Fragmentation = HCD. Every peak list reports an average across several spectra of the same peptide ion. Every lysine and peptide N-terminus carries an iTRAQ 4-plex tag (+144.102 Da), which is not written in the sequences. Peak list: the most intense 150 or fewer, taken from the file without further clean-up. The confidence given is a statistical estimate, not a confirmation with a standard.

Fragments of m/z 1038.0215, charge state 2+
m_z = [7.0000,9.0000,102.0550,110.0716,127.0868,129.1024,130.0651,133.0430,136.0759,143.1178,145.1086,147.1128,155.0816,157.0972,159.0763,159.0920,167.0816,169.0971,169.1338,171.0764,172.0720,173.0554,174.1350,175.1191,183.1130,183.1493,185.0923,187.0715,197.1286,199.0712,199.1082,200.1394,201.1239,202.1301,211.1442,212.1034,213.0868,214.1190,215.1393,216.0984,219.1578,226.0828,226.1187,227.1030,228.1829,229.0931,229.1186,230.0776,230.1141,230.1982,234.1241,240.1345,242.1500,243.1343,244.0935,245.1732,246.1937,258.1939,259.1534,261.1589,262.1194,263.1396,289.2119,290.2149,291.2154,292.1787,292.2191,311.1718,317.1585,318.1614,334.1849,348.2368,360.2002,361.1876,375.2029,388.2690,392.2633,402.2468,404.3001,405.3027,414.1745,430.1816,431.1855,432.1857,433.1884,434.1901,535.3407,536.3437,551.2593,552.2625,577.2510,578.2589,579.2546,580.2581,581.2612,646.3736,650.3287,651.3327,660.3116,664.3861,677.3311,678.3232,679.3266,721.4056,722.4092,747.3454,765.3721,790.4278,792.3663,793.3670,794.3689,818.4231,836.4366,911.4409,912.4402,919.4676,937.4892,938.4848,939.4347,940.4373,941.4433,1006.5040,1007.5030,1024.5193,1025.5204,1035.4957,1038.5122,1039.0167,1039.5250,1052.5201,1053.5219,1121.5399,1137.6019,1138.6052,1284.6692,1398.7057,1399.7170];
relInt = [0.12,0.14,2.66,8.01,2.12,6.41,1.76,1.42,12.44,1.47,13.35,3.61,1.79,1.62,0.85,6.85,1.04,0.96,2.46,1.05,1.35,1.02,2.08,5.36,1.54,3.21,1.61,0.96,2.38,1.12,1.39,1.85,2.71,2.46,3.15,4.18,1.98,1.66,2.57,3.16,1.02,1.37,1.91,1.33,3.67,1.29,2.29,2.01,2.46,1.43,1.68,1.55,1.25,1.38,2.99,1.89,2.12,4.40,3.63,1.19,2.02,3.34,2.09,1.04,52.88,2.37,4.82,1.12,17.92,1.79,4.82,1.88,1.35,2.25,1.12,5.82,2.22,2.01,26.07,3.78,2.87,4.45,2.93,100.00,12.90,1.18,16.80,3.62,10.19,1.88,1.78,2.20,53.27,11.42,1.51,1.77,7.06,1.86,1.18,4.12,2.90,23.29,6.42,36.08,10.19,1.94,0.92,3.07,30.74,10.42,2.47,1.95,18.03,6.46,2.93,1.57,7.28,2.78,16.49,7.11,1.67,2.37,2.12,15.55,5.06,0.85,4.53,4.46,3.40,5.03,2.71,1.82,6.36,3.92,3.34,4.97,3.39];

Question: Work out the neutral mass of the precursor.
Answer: 2074.028 Da [(m/z − 1.00728) × 2].

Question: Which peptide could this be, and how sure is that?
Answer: GDDFVNFLSTNGEMLK
Confidence in the match: very high, 99%

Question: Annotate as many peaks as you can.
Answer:
m/z 102.06: immonium E
m/z 145.11: whole tag
m/z 159.08: int GE-CO
m/z 172.07: int NG
m/z 174.14: a_1
m/z 183.11: int LS-H2O
m/z 187.07: int GE
m/z 201.12: int LS
m/z 202.13: b_1
m/z 214.12: int VN
m/z 216.10: int TN
m/z 234.12: int NF-CO
m/z 261.16: int FL
m/z 262.12: int NF
m/z 291.22: y_1
m/z 292.22: y_1 isotope
m/z 317.16: b_2
m/z 318.16: b_2 isotope
m/z 361.19: int FVN
m/z 375.20: int NFL
m/z 404.30: y_2
m/z 405.30: y_2 isotope
m/z 414.17: b_3-H2O
m/z 432.19: b_3
m/z 433.19: b_3 isotope
m/z 434.19: b_3 2nd isotope
m/z 535.34: y_3
m/z 536.34: y_3 isotope
m/z 551.26: a_4
m/z 552.26: a_4 isotope
m/z 579.25: b_4
m/z 580.26: b_4 isotope
m/z 581.26: b_4 2nd isotope
m/z 646.37: y_4-H2O
m/z 650.33: a_5
m/z 651.33: a_5 isotope
m/z 660.31: b_5-H2O
m/z 664.39: y_4
m/z 678.32: b_5
m/z 679.33: b_5 isotope
m/z 721.41: y_5
m/z 722.41: y_5 isotope
m/z 792.37: b_6
m/z 793.37: b_6 isotope
m/z 794.37: b_6 2nd isotope
m/z 818.42: y_6-NH3
m/z 911.44: a_7
m/z 912.44: a_7 isotope
m/z 919.47: y_7-NH3
m/z 939.43: b_7
m/z 940.44: b_7 isotope
m/z 941.44: b_7 2nd isotope
m/z 1006.50: y_8-NH3
m/z 1007.50: y_8-NH3 isotope
m/z 1024.52: a_8
m/z 1025.52: a_8 isotope
m/z 1035.50: b_8-NH3
m/z 1052.52: b_8
m/z 1053.52: b_8 isotope
m/z 1121.54: b_9-H2O

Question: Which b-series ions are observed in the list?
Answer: b1, b2, b3, b4, b5, b6, b7 and b8.

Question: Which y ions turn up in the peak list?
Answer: y1, y2, y3, y4 and y5.

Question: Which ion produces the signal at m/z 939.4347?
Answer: The ion observed at m/z 939.4347 is b_7. It represents the first 7 residues (GDDFVNF), charge 1+.